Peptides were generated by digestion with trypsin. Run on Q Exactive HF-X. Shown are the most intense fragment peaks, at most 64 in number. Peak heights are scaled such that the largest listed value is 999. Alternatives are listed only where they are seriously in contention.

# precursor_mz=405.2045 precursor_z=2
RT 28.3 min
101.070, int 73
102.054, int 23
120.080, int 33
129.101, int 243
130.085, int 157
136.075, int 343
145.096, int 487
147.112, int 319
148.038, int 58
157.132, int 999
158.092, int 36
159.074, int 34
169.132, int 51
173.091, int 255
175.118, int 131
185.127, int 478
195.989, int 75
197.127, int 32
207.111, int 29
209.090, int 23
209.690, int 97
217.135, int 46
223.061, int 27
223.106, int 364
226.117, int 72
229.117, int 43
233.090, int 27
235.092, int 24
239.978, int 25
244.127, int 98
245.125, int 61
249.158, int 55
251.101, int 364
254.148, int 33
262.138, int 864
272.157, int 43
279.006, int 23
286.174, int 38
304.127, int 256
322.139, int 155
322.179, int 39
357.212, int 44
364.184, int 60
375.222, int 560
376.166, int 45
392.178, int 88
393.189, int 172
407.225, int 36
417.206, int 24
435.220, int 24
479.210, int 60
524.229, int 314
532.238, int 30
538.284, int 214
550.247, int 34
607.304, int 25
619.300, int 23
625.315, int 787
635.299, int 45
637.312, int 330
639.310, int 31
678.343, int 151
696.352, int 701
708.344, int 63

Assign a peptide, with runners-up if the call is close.
TALMMSR
Confidence: 99%

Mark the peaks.
y1 +R	175.118
y3 +MS	393.189
y4 +M	524.229
y5 +L	637.312
y6 +A	708.344
b2 +TA	173.091
b3 +L	286.174
y1-NH3	158.092
y2-NH3	245.125
y3-NH3	376.166
y5-H2O	619.300
a2	145.096
Likely co-fragmented peptide: LASYLDK, charge 2, m/z 405.22; its peaks: y1 147.112, b2 185.127, y2 262.138, b3 272.157, y3 375.222, b4 435.220, y4 538.284, y5 625.315, y6 696.352